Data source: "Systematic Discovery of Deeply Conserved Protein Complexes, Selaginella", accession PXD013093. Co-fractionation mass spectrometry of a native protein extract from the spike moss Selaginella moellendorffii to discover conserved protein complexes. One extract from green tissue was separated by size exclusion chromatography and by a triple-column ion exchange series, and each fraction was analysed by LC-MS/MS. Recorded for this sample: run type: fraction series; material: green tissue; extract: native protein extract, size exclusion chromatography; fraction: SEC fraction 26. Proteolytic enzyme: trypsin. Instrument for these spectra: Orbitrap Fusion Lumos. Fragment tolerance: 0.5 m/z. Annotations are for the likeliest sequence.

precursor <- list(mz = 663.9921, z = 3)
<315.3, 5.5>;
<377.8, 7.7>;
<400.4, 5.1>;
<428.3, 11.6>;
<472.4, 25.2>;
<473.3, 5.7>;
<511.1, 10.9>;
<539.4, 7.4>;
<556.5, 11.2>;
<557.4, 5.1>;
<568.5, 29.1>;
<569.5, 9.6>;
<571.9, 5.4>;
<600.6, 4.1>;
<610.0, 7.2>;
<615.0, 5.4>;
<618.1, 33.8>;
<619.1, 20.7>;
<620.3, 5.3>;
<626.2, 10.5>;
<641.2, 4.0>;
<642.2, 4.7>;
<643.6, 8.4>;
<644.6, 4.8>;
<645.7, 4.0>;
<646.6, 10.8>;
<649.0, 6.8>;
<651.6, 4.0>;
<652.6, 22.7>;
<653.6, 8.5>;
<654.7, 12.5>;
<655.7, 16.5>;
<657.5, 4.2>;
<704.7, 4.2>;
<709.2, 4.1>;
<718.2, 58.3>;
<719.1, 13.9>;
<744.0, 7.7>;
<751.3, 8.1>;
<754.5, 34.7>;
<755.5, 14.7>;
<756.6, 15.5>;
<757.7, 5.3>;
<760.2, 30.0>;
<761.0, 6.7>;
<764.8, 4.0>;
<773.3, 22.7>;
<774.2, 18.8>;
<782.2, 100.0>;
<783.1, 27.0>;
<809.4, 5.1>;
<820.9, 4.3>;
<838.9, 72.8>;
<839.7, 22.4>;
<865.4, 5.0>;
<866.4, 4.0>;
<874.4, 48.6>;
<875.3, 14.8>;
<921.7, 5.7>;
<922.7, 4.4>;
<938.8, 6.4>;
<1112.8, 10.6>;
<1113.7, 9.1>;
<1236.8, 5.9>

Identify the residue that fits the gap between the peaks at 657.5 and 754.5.
The residue matching the gap of 97.0 is proline (P), residue mass 97.1.

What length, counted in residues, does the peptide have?
A total of 19 residues.

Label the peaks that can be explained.
- 472.4: y4
- 657.5: y6
- 754.5: y7
- 377.8: y7++
- 511.1: y9++
- 568.5: y10++
- 618.1: y11++
- 718.2: y13++
- 782.2: y14++
- 838.9: y15++
- 874.4: y16++
- 626.2: y17+++
- 315.3: b4
- 428.3: b5
- 556.5: b6
- 756.6: b8
- 1236.8: b12
- 760.2: b15++
- 652.6: y12-H2O++
- 539.4: b6-NH3
- 400.4: a5
- 473.3: y4 isotope
- 557.4: b6 isotope
- 755.5: y7 isotope
- 757.7: b8 isotope

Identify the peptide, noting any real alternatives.
1. GGEALQLSVDHEPGQPAER (high, 99%)